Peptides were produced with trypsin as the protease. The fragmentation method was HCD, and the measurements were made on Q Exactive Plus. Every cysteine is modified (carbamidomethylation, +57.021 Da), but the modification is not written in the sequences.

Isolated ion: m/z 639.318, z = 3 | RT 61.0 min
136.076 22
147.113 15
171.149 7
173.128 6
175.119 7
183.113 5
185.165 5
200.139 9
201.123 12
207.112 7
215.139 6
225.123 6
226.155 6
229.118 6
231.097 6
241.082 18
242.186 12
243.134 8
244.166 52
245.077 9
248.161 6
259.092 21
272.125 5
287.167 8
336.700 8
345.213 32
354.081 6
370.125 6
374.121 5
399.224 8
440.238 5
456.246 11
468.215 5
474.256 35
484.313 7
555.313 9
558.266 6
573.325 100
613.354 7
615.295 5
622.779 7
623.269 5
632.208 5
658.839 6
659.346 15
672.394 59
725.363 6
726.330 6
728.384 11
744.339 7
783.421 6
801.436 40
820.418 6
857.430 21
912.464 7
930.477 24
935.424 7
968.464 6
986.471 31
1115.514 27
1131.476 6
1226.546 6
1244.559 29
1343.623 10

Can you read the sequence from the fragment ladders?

The precursor, m/z 639.318 with charge state 3+, has neutral mass 1914.932 Da.

y ladder (C-terminus first), start = water + proton (19.018):
y1 147.113: +128.095 = K
y2 244.166: +97.053 = P
y3 345.213: +101.047 = T
y4 474.256: +129.043 = E
y5 573.325: +99.069 = V
y6 672.394: +99.069 = V
y7 801.436: +129.042 = E
y8 930.477: +129.041 = E
Taking the last y ion from MH+ leaves 985.46 = a gap (residues unknown)

b series, N-terminal residue first, counted from a proton (1.007):
b2 242.186: +241.179 = tentatively K + L/I, order unknown
b4 484.313: +242.127 = tentatively E + L/I, or K + N, order unknown
b5 613.354: +129.041 = E
b6 728.384: +115.030 = D
b7 857.430: +129.046 = E
b8 986.471: +129.041 = E
b9 1115.514: +129.043 = E
b10 1244.559: +129.045 = E
b11 1343.623: +99.064 = V

The steps fix [241.179][242.127]EDEEEEVVETPK, where a mass stands for residues that they leave open.

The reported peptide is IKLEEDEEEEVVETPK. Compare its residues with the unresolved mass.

241.179 Da is IK, whose residues add up to 241.179.
242.127 Da is LE, whose residues add up to 242.127.
Calculated mass 1914.931 Da; observed 1914.932 Da.

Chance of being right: 99%
Explained peaks: 147.11 [y1] | 215.14 [LE-28 internal] | 225.12 [LE-18 internal] | 226.16 [y2-18] | 229.12 [y4-17^2] | 231.10 [ET internal] | 241.08 [EE-18 internal] | 242.19 [b2] | 243.13 [LE internal] | 244.17 [y2] | 245.08 [ED internal] | 259.09 [EE internal] | 287.17 [y5^2] | 336.70 [y6^2] | 345.21 [y3] | 374.12 [EED internal] | 456.25 [y4-18] | 474.26 [y4] | 484.31 [b4] | 555.31 [y5-18] | 558.27 [b9^2] | 573.33 [y5] | 613.35 [b5] | 622.78 [b10^2] | 672.39 [y6] | 728.38 [b6] | 783.42 [y7-18] | 801.44 [y7] | 857.43 [b7] | 912.46 [y8-18] | 930.48 [y8] | 968.46 [b8-18] | 986.47 [b8] | 1115.51 [b9] | 1226.55 [b10-18] | 1244.56 [b10] | 1343.62 [b11]